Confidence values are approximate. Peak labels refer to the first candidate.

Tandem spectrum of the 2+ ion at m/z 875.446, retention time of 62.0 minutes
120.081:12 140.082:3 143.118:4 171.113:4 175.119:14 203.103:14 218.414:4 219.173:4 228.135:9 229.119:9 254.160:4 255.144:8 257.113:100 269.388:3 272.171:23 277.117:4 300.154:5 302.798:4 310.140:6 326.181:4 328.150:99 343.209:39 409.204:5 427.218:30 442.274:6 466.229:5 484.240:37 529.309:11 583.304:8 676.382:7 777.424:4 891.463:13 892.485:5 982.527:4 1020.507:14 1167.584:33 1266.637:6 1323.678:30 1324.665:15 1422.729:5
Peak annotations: y1 (175.119), y2 (272.171), y3 (343.209), y4 (442.274), y5 (529.309), y6 (676.382), y7 (777.424), y8 (891.463), y9 (1020.507), y10 (1167.584), y11 (1266.637), y12 (1323.678), y13 (1422.729), b2 (257.113), b3 (328.150), b4 (427.218), b5 (484.240), b6 (583.304), y2-H2O (254.160), y2-NH3 (255.144), y3-NH3 (326.181), b3-H2O (310.140), b4-H2O (409.204), b5-H2O (466.229), a2 (229.119), a3 (300.154), int. VA-CO (143.118), int. VA (171.113), int. AVG (228.135), int. FE (277.117), imm(F) (120.081)
Best candidate: [Formyl]-EVAVGVFENTFSVAPR (prob. 0.90)
Mods: formylation on the N-terminus
Chemical formula: C79H120N20O25
Explained intensity: 91%
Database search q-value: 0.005
Measured neutral mass: 1748.877 Da
Stretches of unproven order: E1-V2

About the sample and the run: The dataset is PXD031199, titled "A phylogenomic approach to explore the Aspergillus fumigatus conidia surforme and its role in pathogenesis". Recorded for this sample: material: conidial surface peptides (trypsin shaving); medium: potato dextrose agar. The proteins had been digested by trypsin. Acquisition instrument: Q Exactive HF.